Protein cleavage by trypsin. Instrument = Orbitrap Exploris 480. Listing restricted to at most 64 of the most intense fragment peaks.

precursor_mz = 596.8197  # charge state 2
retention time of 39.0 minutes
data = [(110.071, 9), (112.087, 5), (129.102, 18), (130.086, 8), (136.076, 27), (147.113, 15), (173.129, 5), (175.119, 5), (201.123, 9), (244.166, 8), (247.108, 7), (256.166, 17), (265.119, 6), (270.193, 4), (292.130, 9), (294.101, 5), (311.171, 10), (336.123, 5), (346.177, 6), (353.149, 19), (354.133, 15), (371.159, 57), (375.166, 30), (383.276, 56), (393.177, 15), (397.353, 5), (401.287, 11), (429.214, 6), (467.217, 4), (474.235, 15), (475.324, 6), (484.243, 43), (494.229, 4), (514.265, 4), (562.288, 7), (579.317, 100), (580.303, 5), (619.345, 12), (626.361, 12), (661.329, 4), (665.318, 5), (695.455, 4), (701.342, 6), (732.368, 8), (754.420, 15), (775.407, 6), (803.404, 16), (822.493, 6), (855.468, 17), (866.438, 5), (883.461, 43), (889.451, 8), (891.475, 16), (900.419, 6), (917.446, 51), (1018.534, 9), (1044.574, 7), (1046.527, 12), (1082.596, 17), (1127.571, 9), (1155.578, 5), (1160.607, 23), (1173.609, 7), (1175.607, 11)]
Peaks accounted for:
* 883.461 = b7+
* 136.076 = immonium Y
* 129.102 = y1-H2O+
* 855.468 = a7+
* 754.420 = b6+
* 147.113 = y1+
* 626.361 = b5+
* 1046.527 = b8+
* 1018.534 = a8+
* 130.086 = y1-NH3+
* 112.087 = immonium R-NH3
* 866.438 = b7-NH3+
* 270.193 = b2+
Proposed peptide: RIQVEQEYK
ID confidence: confident
Close rivals: none
Formula: C52H85N15O17 | Calculated monoisotopic mass: 1191.6248 Da | Mass error: +0.1 ppm | Share of listed intensity explained: 20% | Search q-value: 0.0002 | Measured neutral mass: 1191.625 Da | Cleavage: one end was not made by the enzyme